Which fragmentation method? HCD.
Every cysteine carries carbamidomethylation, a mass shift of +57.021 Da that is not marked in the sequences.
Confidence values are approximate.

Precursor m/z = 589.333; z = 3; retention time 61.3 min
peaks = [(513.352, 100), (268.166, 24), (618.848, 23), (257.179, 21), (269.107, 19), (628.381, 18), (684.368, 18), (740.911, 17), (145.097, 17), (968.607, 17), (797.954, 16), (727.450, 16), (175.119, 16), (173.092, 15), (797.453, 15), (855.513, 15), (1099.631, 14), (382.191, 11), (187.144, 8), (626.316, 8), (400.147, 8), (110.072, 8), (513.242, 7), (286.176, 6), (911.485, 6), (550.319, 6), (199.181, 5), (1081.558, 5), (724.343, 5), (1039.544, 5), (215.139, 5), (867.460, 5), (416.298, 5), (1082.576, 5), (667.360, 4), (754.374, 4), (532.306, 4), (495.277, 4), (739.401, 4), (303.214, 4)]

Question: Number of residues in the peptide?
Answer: Length: 15 residues.

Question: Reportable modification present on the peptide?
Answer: No, nothing to report.

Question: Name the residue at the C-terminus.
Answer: R, that is, arginine.

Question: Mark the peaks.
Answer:
| m/z | ion |
|---|---|
| 175.119 | y1 |
| 303.214 | y2 |
| 416.298 | y3 |
| 513.352 | y4 |
| 257.179 | y4^2 |
| 628.381 | y5 |
| 727.450 | y6 |
| 855.513 | y7 |
| 1099.631 | y9 |
| 550.319 | y9^2 |
| 618.848 | y10^2 |
| 684.368 | y11^2 |
| 740.911 | y12^2 |
| 797.453 | y13^2 |
| 173.092 | b2 |
| 286.176 | b3 |
| 667.360 | b6 |
| 911.485 | b8 |
| 1039.544 | b9 |
| 268.166 | b3-H2O |
| 145.097 | a2 |
| 187.144 | internal TL-CO |
| 215.139 | internal TL |
| 269.107 | internal MH |
| 382.191 | internal LMH |
| 400.147 | internal MHM |
| 495.277 | internal LLMH |
| 110.072 | imm H |
| 797.954 | y13^2 iso1 |

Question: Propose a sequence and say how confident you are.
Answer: ATLLMHMLQVDPLKR - 0.99